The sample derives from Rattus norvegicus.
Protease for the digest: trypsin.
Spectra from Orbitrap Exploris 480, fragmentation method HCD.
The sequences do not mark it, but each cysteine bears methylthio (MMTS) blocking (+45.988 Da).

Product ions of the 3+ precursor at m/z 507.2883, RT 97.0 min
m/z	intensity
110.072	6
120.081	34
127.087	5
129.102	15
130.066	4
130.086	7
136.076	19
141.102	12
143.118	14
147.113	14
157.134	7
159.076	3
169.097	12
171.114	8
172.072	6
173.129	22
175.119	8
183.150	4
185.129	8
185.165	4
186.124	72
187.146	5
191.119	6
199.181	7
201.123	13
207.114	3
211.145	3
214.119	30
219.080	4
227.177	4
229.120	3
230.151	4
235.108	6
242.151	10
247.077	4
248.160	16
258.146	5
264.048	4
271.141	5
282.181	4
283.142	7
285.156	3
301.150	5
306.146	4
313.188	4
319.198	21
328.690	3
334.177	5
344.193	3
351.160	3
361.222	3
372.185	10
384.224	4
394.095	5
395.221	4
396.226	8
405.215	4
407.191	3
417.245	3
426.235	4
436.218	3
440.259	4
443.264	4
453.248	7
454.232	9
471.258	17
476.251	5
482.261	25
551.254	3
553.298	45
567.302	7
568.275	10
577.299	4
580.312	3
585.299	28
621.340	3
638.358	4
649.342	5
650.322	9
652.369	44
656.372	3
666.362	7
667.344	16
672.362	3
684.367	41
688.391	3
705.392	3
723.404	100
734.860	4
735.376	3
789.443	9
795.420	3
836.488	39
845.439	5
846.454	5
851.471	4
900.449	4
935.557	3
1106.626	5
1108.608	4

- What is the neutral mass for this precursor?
  Computed: 1518.843 Da. Method: (m/z − 1.00728) × 3.

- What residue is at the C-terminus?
  Residue: lysine (K).

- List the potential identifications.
  NVSLGNVLAVAYATK, probability 99%

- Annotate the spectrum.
    723.40 y7
  186.12 a2
  553.30 y5
  652.37 y6
  684.37 b7
  836.49 y8
  214.12 b2
  585.30 b6
  482.26 y4
  173.13 SL-CO internal
  319.20 y3
  136.08 Imm-Y
  471.26 b5
  667.34 b7-NH3
  248.16 y2
  129.10 y1-H2O
  147.11 y1
  143.12 LG-CO internal
  201.12 SL internal
  568.28 b6-NH3
  372.19 SLGN internal
  242.15 AVA internal
  454.23 b5-NH3
  396.23 b4-H2O
  185.13 LA internal
  171.11 LG internal
  453.25 b5-H2O
  283.14 b3-H2O
  157.13 LA-CO internal
  666.36 b7-H2O
  130.09 y1-NH3
  235.11 AY internal
  172.07 GN internal
  271.14 GNV internal
  1106.63 y11
  301.15 b3
  258.15 SLG internal
  334.18 VAY internal
  405.22 AVAY internal
  384.22 LGNV internal
  306.15 AYA internal
  230.15 y2-H2O
  443.26 a5
  207.11 AY-CO internal
  285.16 LGN internal
  656.37 a7
  935.56 y9
  407.19 AYAT internal
  705.39 y7-H2O

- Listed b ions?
  b2, b3, b5, b6 and b7.

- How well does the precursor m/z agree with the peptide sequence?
  From the calculated m/z, 507.2875, an error of +1.6 ppm follows.

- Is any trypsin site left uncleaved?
  It has none.